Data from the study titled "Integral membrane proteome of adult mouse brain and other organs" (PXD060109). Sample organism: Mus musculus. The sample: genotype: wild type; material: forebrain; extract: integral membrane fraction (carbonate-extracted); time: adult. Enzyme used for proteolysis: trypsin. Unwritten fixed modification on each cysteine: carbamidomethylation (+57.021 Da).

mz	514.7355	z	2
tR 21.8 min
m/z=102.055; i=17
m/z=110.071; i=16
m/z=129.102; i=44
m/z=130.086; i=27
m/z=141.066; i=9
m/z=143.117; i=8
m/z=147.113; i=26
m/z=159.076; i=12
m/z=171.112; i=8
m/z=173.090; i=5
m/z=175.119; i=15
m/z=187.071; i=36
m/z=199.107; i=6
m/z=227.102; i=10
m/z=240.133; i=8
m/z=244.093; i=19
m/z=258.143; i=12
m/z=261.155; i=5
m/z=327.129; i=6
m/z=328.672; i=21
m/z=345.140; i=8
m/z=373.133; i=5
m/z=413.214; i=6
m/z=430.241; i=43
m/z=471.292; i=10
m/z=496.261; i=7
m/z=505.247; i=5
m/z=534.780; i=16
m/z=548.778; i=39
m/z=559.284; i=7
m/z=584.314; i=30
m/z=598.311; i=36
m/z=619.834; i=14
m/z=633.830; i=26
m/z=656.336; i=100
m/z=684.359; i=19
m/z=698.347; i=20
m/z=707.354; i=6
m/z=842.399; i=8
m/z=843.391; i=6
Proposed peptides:
* ADGEPEPASR, 99%
Monoisotopic mass: 1027.4571 Da; Precursor mass error: -0.6 ppm; Matched intensity: 41%; Protein: Neurotensin receptor type 2 (Ntsr2, P70310); Taxon: Mus musculus; Residues the ladder does not order: A1-D2, P7-S9
Matched peaks:
102.055  imm(E)
159.076  a2
175.119  y1
187.071  b2
244.093  b3
328.672  y6++
345.140  a4
373.133  b4
413.214  y4-NH3
430.241  y4
559.284  y5
656.336  y6
842.399  y8